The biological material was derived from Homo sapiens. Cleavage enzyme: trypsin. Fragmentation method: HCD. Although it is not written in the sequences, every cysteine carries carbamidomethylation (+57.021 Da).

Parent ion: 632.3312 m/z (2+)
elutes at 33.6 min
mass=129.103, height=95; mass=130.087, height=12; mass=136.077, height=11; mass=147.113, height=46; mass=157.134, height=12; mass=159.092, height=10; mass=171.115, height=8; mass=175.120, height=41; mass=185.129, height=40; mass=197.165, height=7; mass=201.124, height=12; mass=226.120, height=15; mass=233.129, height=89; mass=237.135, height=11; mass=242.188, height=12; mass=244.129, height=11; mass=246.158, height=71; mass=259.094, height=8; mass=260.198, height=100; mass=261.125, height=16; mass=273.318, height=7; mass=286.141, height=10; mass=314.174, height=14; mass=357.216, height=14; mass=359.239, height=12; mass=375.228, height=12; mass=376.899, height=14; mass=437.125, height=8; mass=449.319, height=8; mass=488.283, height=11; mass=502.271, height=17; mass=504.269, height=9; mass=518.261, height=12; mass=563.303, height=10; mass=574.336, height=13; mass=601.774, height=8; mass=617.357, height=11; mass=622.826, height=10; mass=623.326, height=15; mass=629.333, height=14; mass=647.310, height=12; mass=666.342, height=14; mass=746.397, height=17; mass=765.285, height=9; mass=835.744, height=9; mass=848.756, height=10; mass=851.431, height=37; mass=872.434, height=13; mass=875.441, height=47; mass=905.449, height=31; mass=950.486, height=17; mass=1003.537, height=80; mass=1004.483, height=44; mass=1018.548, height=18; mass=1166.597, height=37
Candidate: PYKEEIEDLK, 99%
Modified residues: none
Calculated mass: 1262.6394 Da
Precursor mass error: +6.7 ppm
Explained intensity: 54%
Bonds covered: 9 of 9
From protein: Centromere-associated protein E (CENPE, Q02224)
Taxon: Homo sapiens
Residues whose order the peaks leave open: none
Peak assignments: 147.113 = y1+ | 260.198 = y2+ | 375.228 = y3+ | 504.269 = y4+ | 617.357 = y5+ | 746.397 = y6+ | 875.441 = y7+ | 1003.537 = y8+ | 502.271 = y8++ | 1166.597 = y9+ | 261.125 = b2+ | 518.261 = b4+ | 647.310 = b5+ | 129.103 = y1-H2O+ | 130.087 = y1-NH3+ | 242.188 = y2-H2O+ | 357.216 = y3-H2O+ | 233.129 = a2+ | 623.326 = parent-H2O++ | 259.094 = int EE | 136.077 = immonium Y